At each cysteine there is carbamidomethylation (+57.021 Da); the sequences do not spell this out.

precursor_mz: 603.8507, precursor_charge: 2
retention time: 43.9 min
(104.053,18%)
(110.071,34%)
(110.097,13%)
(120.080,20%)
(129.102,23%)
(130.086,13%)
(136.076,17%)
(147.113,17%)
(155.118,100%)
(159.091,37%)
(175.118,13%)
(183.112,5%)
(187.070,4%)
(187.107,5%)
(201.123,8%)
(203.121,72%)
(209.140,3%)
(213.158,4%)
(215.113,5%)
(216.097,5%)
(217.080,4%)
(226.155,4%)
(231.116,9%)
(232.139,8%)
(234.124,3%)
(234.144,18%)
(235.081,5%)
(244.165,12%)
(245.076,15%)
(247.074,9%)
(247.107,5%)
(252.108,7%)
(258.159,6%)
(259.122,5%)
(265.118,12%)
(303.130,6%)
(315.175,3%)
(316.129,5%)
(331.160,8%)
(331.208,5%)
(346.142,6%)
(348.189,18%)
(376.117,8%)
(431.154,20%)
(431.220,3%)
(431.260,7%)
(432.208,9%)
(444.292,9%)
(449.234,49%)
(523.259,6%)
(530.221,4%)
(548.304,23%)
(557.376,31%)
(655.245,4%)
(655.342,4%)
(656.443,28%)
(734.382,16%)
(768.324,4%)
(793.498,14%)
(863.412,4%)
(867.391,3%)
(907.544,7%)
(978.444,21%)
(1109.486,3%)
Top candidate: ADINHVILVGR
Confidence: firm
Elemental formula: C53H91N17O15 | Calculated monoisotopic mass: 1205.6881 Da | Intensity explained: 18% | Backbone bonds with an ion: 9 of 10 | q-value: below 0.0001 | Protein: Single-stranded DNA-binding protein (HMPREF9195_01977, A0AA87NPZ1) | Position in protein: 2-12 | Order not fixed by the main ion series: A1-D2
Explained peaks: 110.071: imm. H; 175.118: y1+; 187.070: b2+; 215.113: y2-NH3+; 232.139: y2+; 331.208: y3+; 444.292: y4+; 557.376: y5+; 656.443: y6+; 793.498: y7+; 907.544: y8+
Likely interfering peptide: VMDEWVTNSK/2 at m/z 604.78, with 147.113: y1+; 231.116: b2+; 234.144: y2+; 346.142: b3+; 348.189: y3+; 449.234: y4+; 548.304: y5+; 734.382: y6+; 978.444: y8+; 1109.486: y9+

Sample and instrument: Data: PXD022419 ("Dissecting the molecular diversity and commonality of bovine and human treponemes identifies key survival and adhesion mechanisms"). Recorded for this sample: material: cell pellet. Protein digestion was performed with trypsin. Instrument used: Q Exactive.